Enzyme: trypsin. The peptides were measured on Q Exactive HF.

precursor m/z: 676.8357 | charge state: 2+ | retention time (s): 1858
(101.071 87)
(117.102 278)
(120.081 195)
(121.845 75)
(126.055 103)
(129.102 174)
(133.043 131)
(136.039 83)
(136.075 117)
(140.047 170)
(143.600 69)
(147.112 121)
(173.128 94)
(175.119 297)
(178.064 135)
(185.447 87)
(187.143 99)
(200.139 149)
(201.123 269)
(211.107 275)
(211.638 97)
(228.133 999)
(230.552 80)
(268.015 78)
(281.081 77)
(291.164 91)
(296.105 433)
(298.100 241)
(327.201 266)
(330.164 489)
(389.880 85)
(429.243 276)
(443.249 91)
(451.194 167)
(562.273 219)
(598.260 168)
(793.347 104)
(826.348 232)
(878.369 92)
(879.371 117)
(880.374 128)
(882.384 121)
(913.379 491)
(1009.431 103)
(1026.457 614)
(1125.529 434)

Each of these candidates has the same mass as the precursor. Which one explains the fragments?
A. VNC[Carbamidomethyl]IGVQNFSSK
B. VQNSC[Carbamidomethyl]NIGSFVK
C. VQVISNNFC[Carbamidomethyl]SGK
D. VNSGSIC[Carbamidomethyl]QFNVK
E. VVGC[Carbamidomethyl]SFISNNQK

C.

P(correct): 99%
Fragment matches: 147.11 (y1) | 291.16 (y3) | 451.19 (y4) | 598.26 (y5) | 826.35 (y7) | 913.38 (y8) | 1026.46 (y9) | 1125.53 (y10) | 228.13 (b2) | 327.20 (b3) | 129.10 (y1-H2O) | 1009.43 (y9-NH3) | 211.11 (b2-NH3) | 200.14 (a2) | 173.13 (IS-CO internal) | 201.12 (IS internal) | 101.07 (immonium Q) | 120.08 (immonium F) | 133.04 (immonium C(cam))